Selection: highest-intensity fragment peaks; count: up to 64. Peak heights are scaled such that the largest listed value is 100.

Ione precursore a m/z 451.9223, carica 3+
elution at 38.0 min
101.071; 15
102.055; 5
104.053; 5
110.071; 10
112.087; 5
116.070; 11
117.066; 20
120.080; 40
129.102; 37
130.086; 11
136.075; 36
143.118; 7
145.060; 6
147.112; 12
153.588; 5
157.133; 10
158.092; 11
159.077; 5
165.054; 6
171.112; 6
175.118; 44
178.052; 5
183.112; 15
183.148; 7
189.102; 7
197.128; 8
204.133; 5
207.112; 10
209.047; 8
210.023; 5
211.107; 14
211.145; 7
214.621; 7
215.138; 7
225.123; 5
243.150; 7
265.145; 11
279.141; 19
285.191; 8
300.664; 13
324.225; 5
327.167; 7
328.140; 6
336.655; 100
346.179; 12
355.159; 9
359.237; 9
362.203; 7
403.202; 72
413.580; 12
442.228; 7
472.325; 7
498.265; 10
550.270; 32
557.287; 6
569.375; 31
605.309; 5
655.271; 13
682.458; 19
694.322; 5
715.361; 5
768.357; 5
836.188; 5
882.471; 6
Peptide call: DRREDIPLLAR
Confidence in the match: very high
Share of listed intensity explained: 36%
Cleavages seen: 8 of 10
Source protein: Nif-specific regulatory protein NifA (nifA, A0A0K2GIZ6)
Observed mass: 1352.745 Da
Residues the ladder does not order: L9-A10
Peak labels:
- E immonium, 102.055
- R-17 immonium, 112.087
- y1-17, 158.092
- y1, 175.118
- b3^2, 214.621
- b4^2, 279.141
- y5^2, 285.191
- int IPL, 324.225
- b5-17^2, 328.140
- b5^2, 336.655
- y3, 359.237
- y10^3, 413.580
- y4, 472.325
- b8^2, 498.265
- y5, 569.375
- b5-17, 655.271
- y6, 682.458
- b6-17, 768.357

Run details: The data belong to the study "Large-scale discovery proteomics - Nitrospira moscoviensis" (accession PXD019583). Sample species: Nitrospira moscoviensis. Sample conditions: run type: fraction series; strain: M-1; genome: NZ_CP011801.1; material: cells; medium: NOB mineral salts medium with nitrite; setting: membrane bioreactor, steady state; extract: soluble protein fraction, high pH reversed-phase fractionated; fraction: high pH fraction 3. The proteins had been digested by trypsin. Measured on Q Exactive.